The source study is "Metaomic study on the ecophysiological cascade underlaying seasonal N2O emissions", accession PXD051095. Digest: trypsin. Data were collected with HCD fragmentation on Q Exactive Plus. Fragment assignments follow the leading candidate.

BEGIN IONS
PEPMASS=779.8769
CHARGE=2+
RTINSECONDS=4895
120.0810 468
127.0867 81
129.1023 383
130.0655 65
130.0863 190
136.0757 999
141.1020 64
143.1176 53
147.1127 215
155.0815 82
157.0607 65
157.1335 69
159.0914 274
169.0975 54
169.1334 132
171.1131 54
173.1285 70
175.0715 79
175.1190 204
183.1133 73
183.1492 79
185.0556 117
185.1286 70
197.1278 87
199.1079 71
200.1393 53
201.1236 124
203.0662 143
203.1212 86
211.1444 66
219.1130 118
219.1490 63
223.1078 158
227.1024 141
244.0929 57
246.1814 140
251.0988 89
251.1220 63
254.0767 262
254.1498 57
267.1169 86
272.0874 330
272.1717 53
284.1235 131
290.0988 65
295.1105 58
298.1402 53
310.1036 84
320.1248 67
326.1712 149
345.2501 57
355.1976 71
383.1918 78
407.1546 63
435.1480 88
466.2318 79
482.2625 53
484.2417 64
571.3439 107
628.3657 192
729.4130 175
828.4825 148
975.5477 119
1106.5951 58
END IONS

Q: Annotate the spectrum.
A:
* 147.1127 = y1+ +K
* 246.1814 = y2+ +V
* 345.2501 = y3+ +V
* 571.3439 = y5+ +PE
* 628.3657 = y6+ +G
* 729.4130 = y7+ +T
* 828.4825 = y8+ +V
* 975.5477 = y9+ +F
* 1106.5951 = y10+ +M
* 203.0662 = b2+ +DS
* 290.0988 = b3+ +S
* 129.1023 = y1-H2O+
* 130.0863 = y1-NH3+
* 185.0556 = b2-H2O+
* 272.0874 = b3-H2O+
* 435.1480 = b4-H2O+
* 175.0715 = a2+
* 127.0867 = GP-CO internal
* 155.0815 = GP internal
* 173.1285 = VT-CO internal
* 183.1133 = VT-H2O internal
* 199.1079 = PE-CO internal
* 201.1236 = VT internal
* 227.1024 = PE internal
* 267.1169 = YM-CO internal
* 284.1235 = GPE internal
* 295.1105 = YM internal
* 326.1712 = PEV internal
* 355.1976 = VTGP internal
* 383.1918 = GPEV internal
* 120.0810 = imm(F)
* 136.0757 = imm(Y)

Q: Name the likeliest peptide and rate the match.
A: DSSYMFVTGPEVVK (confidence 99%)

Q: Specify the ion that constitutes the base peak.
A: That peak, m/z 136.0757, is imm(Y): the immonium ion of tyrosine.

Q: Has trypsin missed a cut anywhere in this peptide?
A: Missed cleavages: none.